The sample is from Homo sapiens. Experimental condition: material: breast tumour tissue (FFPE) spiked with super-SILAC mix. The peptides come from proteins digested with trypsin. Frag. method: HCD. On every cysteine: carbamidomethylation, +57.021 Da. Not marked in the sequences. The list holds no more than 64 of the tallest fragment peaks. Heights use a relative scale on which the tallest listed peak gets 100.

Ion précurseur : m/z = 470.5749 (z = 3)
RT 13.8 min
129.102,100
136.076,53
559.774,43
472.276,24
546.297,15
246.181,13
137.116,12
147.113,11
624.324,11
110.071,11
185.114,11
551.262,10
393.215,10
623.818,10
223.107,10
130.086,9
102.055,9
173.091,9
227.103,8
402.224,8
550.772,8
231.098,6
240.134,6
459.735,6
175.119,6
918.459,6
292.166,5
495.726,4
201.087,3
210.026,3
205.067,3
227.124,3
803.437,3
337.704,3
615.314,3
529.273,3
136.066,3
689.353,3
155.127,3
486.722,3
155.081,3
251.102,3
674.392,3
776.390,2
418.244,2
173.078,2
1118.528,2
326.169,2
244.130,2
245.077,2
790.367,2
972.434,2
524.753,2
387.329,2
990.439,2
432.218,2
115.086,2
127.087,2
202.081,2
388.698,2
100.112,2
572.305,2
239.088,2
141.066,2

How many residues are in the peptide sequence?
The peptide has 11 residues.

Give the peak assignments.
y1+ at 147.113 | y3+ at 418.244 | y4+ at 546.297 | y5+ at 674.392 | y5++ at 337.704 | y6+ at 803.437 | y6++ at 402.224 | y7+ at 918.459 | y7++ at 459.735 | y9+ at 1118.528 | y9++ at 559.774 | y10++ at 623.818 | b2+ at 292.166 | y1-H2O+ at 129.102 | y1-NH3+ at 130.086 | y2-H2O+ at 244.130 | y4-NH3+ at 529.273 | y6-H2O++ at 393.215 | y9-H2O++ at 550.772 | y9-NH3++ at 551.262 | y10-NH3++ at 615.314 | int AE-CO at 173.091 | int AE at 201.087 | int ED at 245.077 | immonium E at 102.055 | immonium Y at 136.076 | y10++ 13C at 624.324

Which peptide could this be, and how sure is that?
YKAEDEKQRDK - 0.99

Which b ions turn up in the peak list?
b2.

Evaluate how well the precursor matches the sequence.
The computed m/z is 470.5722; the error is therefore +5.8 ppm.

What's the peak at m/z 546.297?
The ion y4+ gives the peak at m/z 546.297; it corresponds to the last 4 residues (QRDK), charge 1+.